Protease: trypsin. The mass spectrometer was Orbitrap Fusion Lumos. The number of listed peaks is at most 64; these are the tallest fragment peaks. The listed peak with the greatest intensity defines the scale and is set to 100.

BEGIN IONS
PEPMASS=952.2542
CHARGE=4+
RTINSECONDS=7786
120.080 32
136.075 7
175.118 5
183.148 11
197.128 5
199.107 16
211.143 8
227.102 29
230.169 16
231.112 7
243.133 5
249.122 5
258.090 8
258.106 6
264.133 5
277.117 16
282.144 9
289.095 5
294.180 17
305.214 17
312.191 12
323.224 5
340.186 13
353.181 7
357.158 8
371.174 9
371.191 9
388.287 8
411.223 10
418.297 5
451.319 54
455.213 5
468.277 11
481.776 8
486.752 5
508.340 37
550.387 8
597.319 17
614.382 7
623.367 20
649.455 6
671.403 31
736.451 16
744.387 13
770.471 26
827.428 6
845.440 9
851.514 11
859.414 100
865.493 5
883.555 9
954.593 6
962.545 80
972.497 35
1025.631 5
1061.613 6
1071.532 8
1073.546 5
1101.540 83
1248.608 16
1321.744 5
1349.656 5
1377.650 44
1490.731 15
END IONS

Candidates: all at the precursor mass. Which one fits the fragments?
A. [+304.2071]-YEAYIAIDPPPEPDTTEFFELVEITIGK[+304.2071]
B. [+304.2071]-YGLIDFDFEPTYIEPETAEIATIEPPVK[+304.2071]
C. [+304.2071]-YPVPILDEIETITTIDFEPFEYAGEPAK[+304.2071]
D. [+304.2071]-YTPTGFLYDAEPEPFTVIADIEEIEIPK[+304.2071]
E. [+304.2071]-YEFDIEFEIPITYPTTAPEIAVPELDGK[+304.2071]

Option: E; peptide: [+304.2071]-YEFDIEFEIPITYPTTAPEIAVPELDGK[+304.2071].

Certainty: 99%
Explained peaks: 451.319 = y1, 508.340 = y2, 623.367 = y3, 312.191 = y3 2+, 736.451 = y4, 865.493 = y5, 962.545 = y6, 481.776 = y6 2+, 1061.613 = y7, 468.277 = b1, 597.319 = b2, 744.387 = b3, 859.414 = b4, 972.497 = b5, 1101.540 = b6, 1248.608 = b7, 1377.650 = b8, 1490.731 = b9, 1073.546 = a6, 1349.656 = a8, 183.148 = int(IP-CO), 197.128 = int(VP), 199.107 = int(PT), 211.143 = int(IP), 227.102 = int(PE), 243.133 = int(IE), 249.122 = int(EF-CO), 277.117 = int(EF), 340.186 = int(EIP), 371.191 = int(PTTA), 411.223 = int(APEI), 455.213 = int(PELD), 120.080 = imm. F, 136.075 = imm. Y, 305.214 = whole tag